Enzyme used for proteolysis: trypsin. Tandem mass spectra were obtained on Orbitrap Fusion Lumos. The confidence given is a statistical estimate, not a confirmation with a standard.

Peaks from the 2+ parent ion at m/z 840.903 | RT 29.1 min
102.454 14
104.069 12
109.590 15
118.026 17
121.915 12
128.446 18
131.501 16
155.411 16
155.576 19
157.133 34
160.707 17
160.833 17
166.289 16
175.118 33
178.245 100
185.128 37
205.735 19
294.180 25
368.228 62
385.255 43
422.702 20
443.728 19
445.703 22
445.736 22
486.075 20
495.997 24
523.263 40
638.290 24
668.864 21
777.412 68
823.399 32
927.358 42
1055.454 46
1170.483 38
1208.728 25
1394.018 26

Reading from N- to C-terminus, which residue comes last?
R (arginine).

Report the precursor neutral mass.
By the relation M = (m/z − 1.00728) × 2, M is 1679.791 Da.

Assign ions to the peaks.
175.118 y1 +R, 523.263 y4 +GQY, 638.290 y5 +D, 927.358 y7 +C(cam)E, 1055.454 y8 +K, 1170.483 y9 +D, 185.128 b2 +AI, 157.133 a2

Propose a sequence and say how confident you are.
AIVNLDKC(cam)EDGQYR
Probability: 99%

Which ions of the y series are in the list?
y1, y4, y5, y7, y8 and y9.

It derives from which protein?
Penicillin-binding protein (CTM58_08995, A0A2G9IGN1), residues 278 to 291; number of other genes with the same peptide: 10.